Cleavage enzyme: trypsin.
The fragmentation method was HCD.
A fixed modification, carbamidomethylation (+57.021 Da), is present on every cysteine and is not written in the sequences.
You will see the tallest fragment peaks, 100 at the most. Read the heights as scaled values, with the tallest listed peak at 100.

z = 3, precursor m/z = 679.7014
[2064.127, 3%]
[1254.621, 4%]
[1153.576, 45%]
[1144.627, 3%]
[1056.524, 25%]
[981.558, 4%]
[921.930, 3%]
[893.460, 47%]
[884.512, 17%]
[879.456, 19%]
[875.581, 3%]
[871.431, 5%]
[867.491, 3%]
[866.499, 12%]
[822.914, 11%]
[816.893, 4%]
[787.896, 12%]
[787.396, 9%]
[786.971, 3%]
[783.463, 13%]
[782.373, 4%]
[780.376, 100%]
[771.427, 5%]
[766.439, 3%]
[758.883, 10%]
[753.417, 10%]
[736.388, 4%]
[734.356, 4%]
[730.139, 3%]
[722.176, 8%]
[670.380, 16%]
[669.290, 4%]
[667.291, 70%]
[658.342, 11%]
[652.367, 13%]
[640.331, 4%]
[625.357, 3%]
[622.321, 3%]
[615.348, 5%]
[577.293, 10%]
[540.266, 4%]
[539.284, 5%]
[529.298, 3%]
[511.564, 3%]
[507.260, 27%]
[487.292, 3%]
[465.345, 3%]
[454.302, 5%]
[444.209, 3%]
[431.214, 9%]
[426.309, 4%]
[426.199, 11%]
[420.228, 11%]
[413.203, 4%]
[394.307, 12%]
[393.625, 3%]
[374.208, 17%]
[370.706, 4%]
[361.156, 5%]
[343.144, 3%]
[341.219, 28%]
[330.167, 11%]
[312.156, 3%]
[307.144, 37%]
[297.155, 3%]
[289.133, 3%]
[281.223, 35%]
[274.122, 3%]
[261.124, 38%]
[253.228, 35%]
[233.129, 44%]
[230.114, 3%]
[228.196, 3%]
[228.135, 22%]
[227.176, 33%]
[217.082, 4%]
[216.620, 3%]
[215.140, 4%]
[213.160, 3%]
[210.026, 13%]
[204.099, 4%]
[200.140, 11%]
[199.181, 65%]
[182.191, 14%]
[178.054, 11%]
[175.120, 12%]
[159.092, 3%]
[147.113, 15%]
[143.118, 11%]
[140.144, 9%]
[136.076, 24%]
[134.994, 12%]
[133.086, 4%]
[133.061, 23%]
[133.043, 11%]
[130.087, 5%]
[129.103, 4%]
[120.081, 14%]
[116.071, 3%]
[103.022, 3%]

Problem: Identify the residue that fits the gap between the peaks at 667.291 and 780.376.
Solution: Difference 113.085, in line with leucine or isoleucine (L/I) (residue mass 113.084).

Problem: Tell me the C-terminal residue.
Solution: Lysine, K.

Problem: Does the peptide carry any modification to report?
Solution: Negative.

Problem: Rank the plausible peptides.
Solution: {"LINLSELTPYILCSICK": "confident, 99%"}

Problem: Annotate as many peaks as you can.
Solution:
ion	m/z
y1-18	129.103
y1-17	130.087
immonium C(cam)	133.043
immonium Y	136.076
y1	147.113
a2	199.181
int. IN-28	200.140
int. LT	215.140
int. SE	217.082
b2	227.176
int. IN	228.135
int. PY-28	233.129
int. PY	261.124
int. LC	274.122
y2-18	289.133
y2	307.144
int. LSE-18	312.156
int. LSE	330.167
b3	341.219
int. LCS-18	343.144
int. LCS	361.156
int. PYI	374.208
y3	420.228
a4	426.309
int. SELT	431.214
int. NLSE	444.209
b4	454.302
int. PYIL	487.292
y4	507.260
y9(2+)	577.293
b6-18	652.367
y5	667.291
b6	670.380
int. PYILCS	734.356
b7-17	766.439
y6	780.376
b7	783.463
b8-18	866.499
b8-17	867.491
b8	884.512
y7	893.460
b9	981.558
y8	1056.524
b10	1144.627
y9	1153.576
y10	1254.621